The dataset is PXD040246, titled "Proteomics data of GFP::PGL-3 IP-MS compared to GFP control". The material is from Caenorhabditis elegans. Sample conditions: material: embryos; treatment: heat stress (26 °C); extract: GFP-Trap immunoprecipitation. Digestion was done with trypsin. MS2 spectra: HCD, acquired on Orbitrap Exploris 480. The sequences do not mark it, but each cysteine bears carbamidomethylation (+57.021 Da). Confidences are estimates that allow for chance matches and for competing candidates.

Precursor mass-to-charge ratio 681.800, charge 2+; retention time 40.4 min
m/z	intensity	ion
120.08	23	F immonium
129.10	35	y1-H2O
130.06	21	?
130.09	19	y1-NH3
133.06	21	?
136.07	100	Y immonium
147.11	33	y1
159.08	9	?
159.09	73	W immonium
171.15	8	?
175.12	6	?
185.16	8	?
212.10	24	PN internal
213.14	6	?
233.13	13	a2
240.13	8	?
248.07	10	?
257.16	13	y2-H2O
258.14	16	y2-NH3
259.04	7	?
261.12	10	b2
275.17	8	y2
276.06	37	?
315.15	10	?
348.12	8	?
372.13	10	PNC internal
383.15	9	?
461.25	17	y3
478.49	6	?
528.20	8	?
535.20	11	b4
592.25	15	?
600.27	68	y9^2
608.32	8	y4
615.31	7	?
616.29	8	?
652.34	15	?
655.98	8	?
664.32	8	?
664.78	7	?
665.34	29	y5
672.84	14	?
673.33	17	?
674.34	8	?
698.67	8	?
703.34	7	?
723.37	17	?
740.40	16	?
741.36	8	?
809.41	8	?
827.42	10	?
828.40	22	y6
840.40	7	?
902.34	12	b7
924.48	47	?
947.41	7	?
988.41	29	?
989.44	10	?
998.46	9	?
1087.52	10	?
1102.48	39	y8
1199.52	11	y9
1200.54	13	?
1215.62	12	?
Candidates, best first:
1. YPNCYGFWQK, firm, 99%
Mods: only the fixed ones
Molecular formula: C65H83N15O16S
Intensity explained: 54%
Bonds covered: 8 of 9
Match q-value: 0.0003
Organism: Caenorhabditis elegans
Observed mass: 1361.585 Da